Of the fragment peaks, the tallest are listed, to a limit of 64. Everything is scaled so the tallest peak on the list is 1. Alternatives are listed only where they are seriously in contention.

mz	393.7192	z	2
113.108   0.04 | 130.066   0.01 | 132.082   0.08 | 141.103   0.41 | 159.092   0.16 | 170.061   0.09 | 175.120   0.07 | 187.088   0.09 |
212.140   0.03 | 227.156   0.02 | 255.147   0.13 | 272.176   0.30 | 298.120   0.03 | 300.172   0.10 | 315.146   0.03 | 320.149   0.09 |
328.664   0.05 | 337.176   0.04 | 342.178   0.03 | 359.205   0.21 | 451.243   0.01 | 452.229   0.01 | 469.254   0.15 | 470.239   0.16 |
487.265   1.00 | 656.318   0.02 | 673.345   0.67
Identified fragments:
175.120  y1 +R
272.176  y2 +P
359.205  y3 +S
487.265  y4 +Q
673.345  y5 +W
337.176  y5++
300.172  b2 +IW
255.147  y2-NH3
342.178  y3-NH3
469.254  y4-H2O
470.239  y4-NH3
656.318  y5-NH3
328.664  y5-NH3++
315.146  int. WQ
159.092  imm(W)
Proposed peptides:
1) IWQSPR - 99%
Modifications: none
Chemical formula: C36H55N11O9
Theoretical neutral mass: 785.4184 Da
Cleavages seen: 5 of 5
Observed mass: 785.424 Da
Residues whose order the peaks leave open: none

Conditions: The sample material stems from Homo sapiens. The peptides result from digestion with trypsin. Ion dissociation was performed by HCD.